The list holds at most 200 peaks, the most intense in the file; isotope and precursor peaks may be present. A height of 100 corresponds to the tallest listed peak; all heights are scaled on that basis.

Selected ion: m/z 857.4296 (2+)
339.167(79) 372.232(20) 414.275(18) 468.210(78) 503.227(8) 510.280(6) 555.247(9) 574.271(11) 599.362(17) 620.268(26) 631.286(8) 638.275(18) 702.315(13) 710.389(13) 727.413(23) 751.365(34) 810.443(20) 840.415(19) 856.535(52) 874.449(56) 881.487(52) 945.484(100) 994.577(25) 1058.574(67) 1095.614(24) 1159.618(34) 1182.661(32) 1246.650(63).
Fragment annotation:
y(6)+ 727.413
y(7)+ 874.449
y(8)+ 945.484
y(9)+ 1058.574
y(10)+ 1159.618
y(11)+ 1246.650
b(3)+ 339.167
b(4)+ 468.210
b(5)+ 555.247
b(8)+ 840.415
y(6)-NH3+ 710.389
y(8)-CH4SO+ 881.487
y(9)-CH4SO+ 994.577
y(10)-CH4SO+ 1095.614
b(6)-H2O+ 638.275
b(7)-H2O+ 751.365
int. M(ox)QNL 503.227
Ranking:
1. (pyro)-QQVESTLAM(ox)QNLQPK, probability 99%
Calculated monoisotopic mass: 1712.8403 Da
Share of listed intensity explained: 76%
Bonds covered: 7 of 14
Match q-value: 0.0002
Observed mass: 1712.845 Da

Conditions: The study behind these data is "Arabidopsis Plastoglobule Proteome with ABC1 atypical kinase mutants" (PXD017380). Organism: Arabidopsis thaliana. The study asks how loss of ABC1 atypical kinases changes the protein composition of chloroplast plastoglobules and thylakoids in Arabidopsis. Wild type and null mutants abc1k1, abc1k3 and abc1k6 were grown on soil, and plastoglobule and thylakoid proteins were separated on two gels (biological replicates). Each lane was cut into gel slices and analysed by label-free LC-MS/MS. Proteins were digested with trypsin. Recorded on Q Exactive.